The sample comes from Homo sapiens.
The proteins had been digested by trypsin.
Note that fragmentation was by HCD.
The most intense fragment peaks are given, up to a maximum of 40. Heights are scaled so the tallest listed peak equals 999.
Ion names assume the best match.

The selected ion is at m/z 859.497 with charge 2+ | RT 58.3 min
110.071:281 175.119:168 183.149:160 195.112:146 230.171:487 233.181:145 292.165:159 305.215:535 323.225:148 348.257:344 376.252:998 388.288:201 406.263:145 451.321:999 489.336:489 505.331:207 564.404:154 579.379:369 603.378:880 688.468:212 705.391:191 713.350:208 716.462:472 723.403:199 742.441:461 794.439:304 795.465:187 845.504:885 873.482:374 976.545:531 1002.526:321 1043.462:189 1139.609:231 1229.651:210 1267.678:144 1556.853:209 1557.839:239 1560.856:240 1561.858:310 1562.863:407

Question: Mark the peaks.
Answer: 451.321 y1 +K[+304.2071], 579.379 y2 +Q, 742.441 y3 +Y, 873.482 y4 +M, 1002.526 y5 +E, 1229.651 y7 +NI, 376.252 b1 +[+304.2071]-A, 489.336 b2 +I, 603.378 b3 +N, 716.462 b4 +I, 845.504 b5 +E, 976.545 b6 +M, 1139.609 b7 +Y, 1267.678 b8 +Q, 348.257 a1, 688.468 a4, 305.215 cleaved tag

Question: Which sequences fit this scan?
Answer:
* [+304.2071]-AINIEMYQK[+304.2071] - 99%

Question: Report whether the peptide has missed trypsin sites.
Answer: None present.